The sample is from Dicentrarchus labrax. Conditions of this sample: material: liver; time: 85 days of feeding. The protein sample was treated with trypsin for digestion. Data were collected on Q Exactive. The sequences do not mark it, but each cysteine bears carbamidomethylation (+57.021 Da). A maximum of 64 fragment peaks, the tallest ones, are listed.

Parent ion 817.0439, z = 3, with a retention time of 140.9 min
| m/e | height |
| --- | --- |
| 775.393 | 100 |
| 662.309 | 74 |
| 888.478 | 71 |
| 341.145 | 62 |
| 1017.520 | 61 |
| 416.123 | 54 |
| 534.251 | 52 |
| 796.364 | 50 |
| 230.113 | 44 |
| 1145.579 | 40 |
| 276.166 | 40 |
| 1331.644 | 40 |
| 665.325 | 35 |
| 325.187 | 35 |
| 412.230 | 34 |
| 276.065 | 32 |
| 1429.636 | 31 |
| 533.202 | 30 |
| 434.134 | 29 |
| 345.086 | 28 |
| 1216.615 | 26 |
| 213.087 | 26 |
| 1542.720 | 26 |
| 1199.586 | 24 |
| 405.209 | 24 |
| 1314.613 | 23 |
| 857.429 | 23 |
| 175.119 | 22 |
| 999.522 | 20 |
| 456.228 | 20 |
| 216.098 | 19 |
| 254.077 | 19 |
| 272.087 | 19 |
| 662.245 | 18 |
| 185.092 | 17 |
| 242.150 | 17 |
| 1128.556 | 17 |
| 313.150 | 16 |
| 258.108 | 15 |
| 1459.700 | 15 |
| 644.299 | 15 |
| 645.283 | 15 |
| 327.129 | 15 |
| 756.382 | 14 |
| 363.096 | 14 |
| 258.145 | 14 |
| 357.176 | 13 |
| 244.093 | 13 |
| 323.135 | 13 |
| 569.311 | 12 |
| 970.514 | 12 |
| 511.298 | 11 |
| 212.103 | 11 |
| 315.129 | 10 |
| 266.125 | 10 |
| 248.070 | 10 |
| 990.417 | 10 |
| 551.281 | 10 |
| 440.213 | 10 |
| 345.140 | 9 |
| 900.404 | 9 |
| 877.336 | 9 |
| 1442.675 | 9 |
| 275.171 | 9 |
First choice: DCSAVESQLQDAQELLQEETR
P(correct): 99%
Mods: only the fixed ones | Molecular formula: C98H161N29O42S | Calculated monoisotopic mass: 2448.1075 Da | Intensity explained: 66% | From protein: Myosin-9 (LOC127357124, A0A8C4IEE6) | Position in protein: 1310-1330 | Neutral mass: 2448.110 Da
Identified fragments:
- 775.39: y6
- 662.31: y5
- 888.48: y7
- 1017.52: y8
- 416.12: b4-H2O
- 534.25: y4
- 230.11: int QE-CO
- 1145.58: y9
- 276.17: y2
- 1331.64: y11
- 276.07: b2
- 533.20: b5
- 434.13: b4
- 345.09: b3-H2O
- 1216.62: y10
- 1199.59: y10-NH3
- 405.21: y3
- 1314.61: y11-NH3
- 175.12: y1
- 216.10: int SQ
- 662.25: b6
- 242.15: int QL
- 1128.56: y9-NH3
- 258.11: int QE
- 1459.70: y12
- 644.30: y5-H2O
- 645.28: y5-NH3
- 327.13: int ESQ-H2O
- 363.10: b3
- 258.15: int SAV
- 357.18: int LQD
- 244.09: int QD
- 315.13: int QDA
- 248.07: a2
- 990.42: b9
- 345.14: int ESQ
- 877.34: b8
- 1442.68: y12-NH3